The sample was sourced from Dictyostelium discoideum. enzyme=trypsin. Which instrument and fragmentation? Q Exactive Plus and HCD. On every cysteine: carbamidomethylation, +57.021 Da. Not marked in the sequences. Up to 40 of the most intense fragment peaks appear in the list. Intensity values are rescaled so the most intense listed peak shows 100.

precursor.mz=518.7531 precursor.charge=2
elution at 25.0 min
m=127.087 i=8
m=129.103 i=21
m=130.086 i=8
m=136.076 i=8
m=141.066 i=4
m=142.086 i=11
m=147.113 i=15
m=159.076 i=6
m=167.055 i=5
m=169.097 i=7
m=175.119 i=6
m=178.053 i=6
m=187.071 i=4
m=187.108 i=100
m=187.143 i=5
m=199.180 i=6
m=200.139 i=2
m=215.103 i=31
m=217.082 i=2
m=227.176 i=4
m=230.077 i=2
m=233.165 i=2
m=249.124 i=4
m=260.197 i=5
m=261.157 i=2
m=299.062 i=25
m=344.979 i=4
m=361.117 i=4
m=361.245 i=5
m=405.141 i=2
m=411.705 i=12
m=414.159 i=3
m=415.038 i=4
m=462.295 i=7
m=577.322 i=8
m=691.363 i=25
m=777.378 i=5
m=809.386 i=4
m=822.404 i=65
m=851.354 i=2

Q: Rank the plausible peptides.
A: DVMNDTTLK, probability 0.99

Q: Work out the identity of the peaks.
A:
mz,ion
187.108,a2+
822.404,y7+
215.103,b2+
691.363,y6+
129.103,y1-H2O+
147.113,y1+
411.705,y7++
130.086,y1-NH3+
577.322,y5+
462.295,y4+
260.197,y2+
361.245,y3+
361.117,int MND
217.082,int DT
230.077,int ND

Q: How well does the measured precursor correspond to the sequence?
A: Using the theoretical m/z of 518.7526, one obtains an error of +1.0 ppm.

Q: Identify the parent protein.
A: Guanine nucleotide-binding protein subunit beta (gpbA, P36408), residues 28 to 36.

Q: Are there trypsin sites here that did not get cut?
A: There are none.